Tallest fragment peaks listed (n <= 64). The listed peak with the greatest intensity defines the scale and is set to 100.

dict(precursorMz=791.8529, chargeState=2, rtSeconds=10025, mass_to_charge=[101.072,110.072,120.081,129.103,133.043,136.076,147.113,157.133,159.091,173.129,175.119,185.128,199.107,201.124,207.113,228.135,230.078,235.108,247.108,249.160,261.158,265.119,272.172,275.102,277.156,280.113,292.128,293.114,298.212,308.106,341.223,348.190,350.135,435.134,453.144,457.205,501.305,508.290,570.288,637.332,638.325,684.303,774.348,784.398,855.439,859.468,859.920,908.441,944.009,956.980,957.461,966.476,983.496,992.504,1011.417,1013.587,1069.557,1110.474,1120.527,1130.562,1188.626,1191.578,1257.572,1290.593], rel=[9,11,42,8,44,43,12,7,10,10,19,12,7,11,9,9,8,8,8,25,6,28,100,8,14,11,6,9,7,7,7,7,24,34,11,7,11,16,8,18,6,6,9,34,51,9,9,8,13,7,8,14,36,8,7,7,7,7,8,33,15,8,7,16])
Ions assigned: {"101.072": "Q immonium", "120.081": "F immonium", "133.043": "C(cam) immonium", "136.076": "Y immonium", "175.119": "y1", "207.113": "internal SF-CO", "235.108": "internal SF", "265.119": "a2", "275.102": "b2-H2O", "280.113": "internal C[+57.0215]F-CO", "293.114": "b2", "308.106": "internal C[+57.0215]F", "435.134": "b3-H2O", "453.144": "b3", "508.290": "y4", "637.332": "y5", "784.398": "y6", "855.439": "y7", "966.476": "y8-NH3", "983.496": "y8", "1130.562": "y9", "1290.593": "y10"}
Top candidate: EYC[+57.0215]FQAFESFVR
Confidence: 99%
Theoretical neutral mass: 1581.6922 Da
Mass error: -0.6 ppm
Share of listed intensity explained: 51%
Backbone bonds with an ion: 8 of 11
Protein match: Cullin associated and neddylation dissociated 2 (putative) (CAND2, E1BVC2)
Species: Gallus gallus

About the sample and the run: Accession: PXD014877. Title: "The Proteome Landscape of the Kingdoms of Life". Sample conditions: organism: Gallus gallus; fraction: high-pH fraction 7. Protein cleavage by trypsin. Mass spectrometer Q Exactive, fragmentation HCD.